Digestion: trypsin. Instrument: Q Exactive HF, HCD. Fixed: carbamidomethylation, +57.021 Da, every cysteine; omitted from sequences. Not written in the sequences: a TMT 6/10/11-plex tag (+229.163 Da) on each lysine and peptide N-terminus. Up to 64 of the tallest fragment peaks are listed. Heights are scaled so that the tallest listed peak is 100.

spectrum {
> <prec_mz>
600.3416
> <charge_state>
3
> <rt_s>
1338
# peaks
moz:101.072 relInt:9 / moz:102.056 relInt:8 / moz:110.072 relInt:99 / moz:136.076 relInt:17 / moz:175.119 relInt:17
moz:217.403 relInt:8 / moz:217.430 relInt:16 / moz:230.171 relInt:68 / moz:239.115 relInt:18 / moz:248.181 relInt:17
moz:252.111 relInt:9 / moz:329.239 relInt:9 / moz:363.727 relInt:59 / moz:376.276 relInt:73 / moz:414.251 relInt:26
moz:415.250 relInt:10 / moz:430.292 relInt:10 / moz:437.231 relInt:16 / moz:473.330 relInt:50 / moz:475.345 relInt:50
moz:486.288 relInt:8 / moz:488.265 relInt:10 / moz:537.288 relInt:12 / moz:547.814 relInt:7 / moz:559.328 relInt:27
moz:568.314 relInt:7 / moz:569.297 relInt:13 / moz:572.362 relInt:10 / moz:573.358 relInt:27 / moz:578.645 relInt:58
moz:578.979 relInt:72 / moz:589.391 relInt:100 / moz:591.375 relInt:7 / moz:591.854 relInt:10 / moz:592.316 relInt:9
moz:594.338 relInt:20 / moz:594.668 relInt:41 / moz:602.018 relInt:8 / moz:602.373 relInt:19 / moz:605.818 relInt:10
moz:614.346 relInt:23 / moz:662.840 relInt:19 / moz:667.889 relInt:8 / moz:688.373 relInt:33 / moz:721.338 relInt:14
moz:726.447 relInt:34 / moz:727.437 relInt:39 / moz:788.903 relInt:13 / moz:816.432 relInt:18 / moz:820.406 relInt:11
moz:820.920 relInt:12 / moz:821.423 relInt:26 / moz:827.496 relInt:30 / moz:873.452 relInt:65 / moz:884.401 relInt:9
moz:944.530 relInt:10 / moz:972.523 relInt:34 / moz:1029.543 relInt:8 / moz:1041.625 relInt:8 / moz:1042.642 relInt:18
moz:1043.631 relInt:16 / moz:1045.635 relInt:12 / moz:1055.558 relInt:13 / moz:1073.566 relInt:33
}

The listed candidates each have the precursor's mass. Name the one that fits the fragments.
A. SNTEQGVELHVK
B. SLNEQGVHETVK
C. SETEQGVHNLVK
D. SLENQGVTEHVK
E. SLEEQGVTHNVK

Answer: E
Looking at matched b and y ions, we get 3 for A, 4 for B, 3 for C, 5 for D and 15 for E.

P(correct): 99%
Assignments: 376.28 is y(1), 475.35 is y(2), 589.39 is y(3), 726.45 is y(4), 363.73 is y(4)++, 827.50 is y(5), 414.25 is y(5)++, 559.33 is b(3), 688.37 is b(4), 816.43 is b(5), 873.45 is b(6), 972.52 is b(7), 1073.57 is b(8), 605.82 is b(9)++, 662.84 is b(10)++, 572.36 is y(3)-NH3, 547.81 is y(8)-NH3++, 1055.56 is b(8)-H2O, 944.53 is a(7), 594.34 is precursor-H2O+++, 594.67 is precursor-NH3+++, 239.12 is internal TH, 252.11 is internal HN, 101.07 is immonium Q, 102.06 is immonium E, 110.07 is immonium H, 230.17 is tag ion